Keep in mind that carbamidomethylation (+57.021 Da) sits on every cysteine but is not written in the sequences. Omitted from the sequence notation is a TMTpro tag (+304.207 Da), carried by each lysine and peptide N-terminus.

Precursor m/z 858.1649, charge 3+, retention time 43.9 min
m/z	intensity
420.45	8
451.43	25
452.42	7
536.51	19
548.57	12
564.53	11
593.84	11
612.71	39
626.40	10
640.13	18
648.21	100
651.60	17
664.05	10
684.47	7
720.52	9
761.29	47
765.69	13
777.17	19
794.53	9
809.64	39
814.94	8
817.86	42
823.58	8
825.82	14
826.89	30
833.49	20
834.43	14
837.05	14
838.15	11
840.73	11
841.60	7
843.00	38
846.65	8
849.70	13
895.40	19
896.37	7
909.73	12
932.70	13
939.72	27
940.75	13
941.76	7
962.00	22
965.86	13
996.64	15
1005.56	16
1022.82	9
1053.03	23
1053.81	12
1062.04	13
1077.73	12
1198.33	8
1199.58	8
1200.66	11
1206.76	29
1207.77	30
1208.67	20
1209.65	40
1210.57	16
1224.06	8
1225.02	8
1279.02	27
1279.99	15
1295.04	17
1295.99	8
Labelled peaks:
b7^2+	648.21
b9^2+	761.29
b10^2+	817.86
b6^2+	612.71
y9	1279.02
y6	939.72
y1	451.43
b13^2+	962.00
y9^2+	640.13
y3	651.60
b7	1295.04
y9 13C	1279.99
y6 13C	940.75
b15^2+	1062.04
y4	765.69
b5^2+	548.57
b3	909.73
y2	564.53
b1	420.45
b7 13C	1295.99
b6	1224.06
y1 13C	452.42
Candidate sequences:
- DKGSVQAPEISSNSIK, 99%
Elemental formula: C93[13C]21H193N23[15N]6O36; Matched intensity: 44%; Bond coverage: 11 of 15; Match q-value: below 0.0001; Source protein: Histone-lysine N-methyltransferase SETD2 (SETD2, Q9BYW2); Taxon: Homo sapiens; Observed mass: 2571.473 Da

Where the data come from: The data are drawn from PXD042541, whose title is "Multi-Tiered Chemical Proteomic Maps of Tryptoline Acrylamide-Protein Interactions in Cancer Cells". Source species: Homo sapiens. Sample conditions: strain: Ramos; material: cells. Enzyme used for proteolysis: trypsin. Fragmentation | CID. Fragment masses are of low resolution, good to about 0.5 m/z.